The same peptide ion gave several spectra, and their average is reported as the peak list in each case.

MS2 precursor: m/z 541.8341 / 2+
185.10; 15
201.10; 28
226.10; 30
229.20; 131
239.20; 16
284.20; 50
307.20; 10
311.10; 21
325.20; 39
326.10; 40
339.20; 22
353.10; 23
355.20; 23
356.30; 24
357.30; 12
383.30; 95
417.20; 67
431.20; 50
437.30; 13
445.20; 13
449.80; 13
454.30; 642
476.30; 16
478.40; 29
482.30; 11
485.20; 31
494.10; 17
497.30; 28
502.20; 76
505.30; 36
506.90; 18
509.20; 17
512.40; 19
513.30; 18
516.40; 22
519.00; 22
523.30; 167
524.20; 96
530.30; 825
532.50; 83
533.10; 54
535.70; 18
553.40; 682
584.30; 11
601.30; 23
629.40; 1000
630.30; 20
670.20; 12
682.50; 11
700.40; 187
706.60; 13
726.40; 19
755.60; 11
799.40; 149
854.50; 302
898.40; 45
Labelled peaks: 229.20 is y_2 | 454.30 is y_4 | 553.40 is y_5 | 700.40 is y_6 | 799.40 is y_7 | 898.40 is y_8 | 284.20 is b_3 | 383.30 is b_4 | 530.30 is b_5 | 629.40 is b_6 | 854.50 is b_8 | 339.20 is y_3-H2O | 355.20 is a_4 | 532.50 is prec-H2O++ | 630.30 is b_6 M+1
Putative peptide: AIVVFVPQPL
Confidence: 0.99
Formula: C54H87N11O12
Theoretical neutral mass: 1081.6536 Da
Bond coverage: 6 of 9
Organism: Schizosaccharomyces pombe
Order not fixed by the main ion series: A1-I2, P7-Q8, P9-L10

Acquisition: Species: Schizosaccharomyces pombe. Spectra were acquired by CID fragmentation. Expect fragment mass errors of up to 0.5 m/z.